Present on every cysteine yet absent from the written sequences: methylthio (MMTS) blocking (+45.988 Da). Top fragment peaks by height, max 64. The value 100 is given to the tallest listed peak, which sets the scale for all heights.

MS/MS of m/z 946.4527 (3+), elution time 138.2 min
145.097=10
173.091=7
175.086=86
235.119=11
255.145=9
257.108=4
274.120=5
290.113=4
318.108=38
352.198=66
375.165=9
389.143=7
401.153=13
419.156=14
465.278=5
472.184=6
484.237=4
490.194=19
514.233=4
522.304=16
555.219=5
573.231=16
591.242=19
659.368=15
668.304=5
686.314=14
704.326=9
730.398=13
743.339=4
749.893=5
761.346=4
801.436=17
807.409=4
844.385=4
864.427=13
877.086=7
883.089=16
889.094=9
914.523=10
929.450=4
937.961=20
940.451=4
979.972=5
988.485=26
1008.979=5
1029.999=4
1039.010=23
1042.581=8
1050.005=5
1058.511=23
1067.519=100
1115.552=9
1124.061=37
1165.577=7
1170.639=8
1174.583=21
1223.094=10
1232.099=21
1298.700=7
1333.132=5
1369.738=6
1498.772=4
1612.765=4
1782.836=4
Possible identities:
* TAW[+15.9949]DTLGTTFNDEAQQQLAAHGLPHV (0.90)
Mods: oxidation on W3
Chemical formula: C124H185N35O42
Monoisotopic mass: 2836.3416 Da
Mass error: -1.9 ppm
Matched intensity: 82%
Cleavages seen: 23 of 25
Measured neutral mass: 2836.336 Da
Order not shown by the fragments: T1-A2, H25-V26
Labelled peaks: 145.097 a2, 173.091 b2, 235.119 internal-PH, 255.145 y2, 274.120 internal-AW[+15.9949], 290.113 internal-W[+15.9949]D-CO, 318.108 internal-W[+15.9949]D, 352.198 y3, 375.165 b3, 389.143 internal-AW[+15.9949]D, 419.156 internal-W[+15.9949]DT, 465.278 y4, 472.184 b4-H2O, 490.194 b4, 522.304 y5, 573.231 b5-H2O, 591.242 b5, 659.368 y6, 686.314 b6-H2O, 704.326 b6, 730.398 y7, 743.339 b7-H2O, 749.893 y14 2+, 761.346 b7, 801.436 y8, 807.409 y15 2+, 844.385 b8-H2O, 864.427 y16 2+, 889.094 y24 3+, 914.523 y9, 929.450 y17-NH3 2+, 937.961 y17 2+, 940.451 parent-H2O 3+, 979.972 y18-NH3 2+, 988.485 y18 2+, 1029.999 y19-H2O 2+, 1039.010 y19 2+, 1042.581 y10, 1058.511 y20-H2O 2+, 1067.519 y20 2+, 1115.552 y21-NH3 2+, 1124.061 y21 2+, 1165.577 y22-H2O 2+, 1170.639 y11, 1174.583 y22 2+, 1223.094 y23-H2O 2+, 1232.099 y23 2+, 1298.700 y12, 1333.132 y24 2+, 1369.738 y13, 1498.772 y14

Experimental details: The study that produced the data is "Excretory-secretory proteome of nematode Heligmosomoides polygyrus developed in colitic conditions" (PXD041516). Origin (species): Heligmosomoides polygyrus bakeri. The sample: material: excretory-secretory products; time: L4 stage (6 days post infection). The digest was prepared with trypsin. Instrument of acquisition: LTQ Orbitrap Elite.